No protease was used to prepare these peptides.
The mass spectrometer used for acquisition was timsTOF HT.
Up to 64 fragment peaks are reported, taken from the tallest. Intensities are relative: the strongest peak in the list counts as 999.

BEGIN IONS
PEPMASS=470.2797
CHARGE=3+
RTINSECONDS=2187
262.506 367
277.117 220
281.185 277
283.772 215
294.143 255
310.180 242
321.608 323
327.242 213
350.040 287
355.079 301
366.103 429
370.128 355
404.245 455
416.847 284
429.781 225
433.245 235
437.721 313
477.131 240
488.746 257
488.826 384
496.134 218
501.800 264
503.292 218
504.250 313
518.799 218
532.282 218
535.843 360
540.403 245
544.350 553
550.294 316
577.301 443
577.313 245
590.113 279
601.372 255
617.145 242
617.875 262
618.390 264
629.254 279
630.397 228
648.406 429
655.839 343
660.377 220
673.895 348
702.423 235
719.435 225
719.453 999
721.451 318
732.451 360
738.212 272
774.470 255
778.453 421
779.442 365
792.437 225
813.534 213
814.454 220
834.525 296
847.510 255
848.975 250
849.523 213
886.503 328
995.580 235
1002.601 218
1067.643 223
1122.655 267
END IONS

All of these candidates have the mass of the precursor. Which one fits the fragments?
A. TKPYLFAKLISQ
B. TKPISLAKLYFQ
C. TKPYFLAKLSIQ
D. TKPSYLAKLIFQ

Which one? D, TKPSYLAKLIFQ. Matched fragment ions of the b and y series: 0 for A, 1 for B, 0 for C and 7 for D.

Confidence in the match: confident, 99%
Marked peaks:
y2	294.14
y5	648.41
y6	719.45
y8	995.58
b5	577.30
b9	1002.60
b9(2+)	501.80
y2-NH3	277.12
y4-NH3	503.29
y6-NH3	702.42
b3-NH3	310.18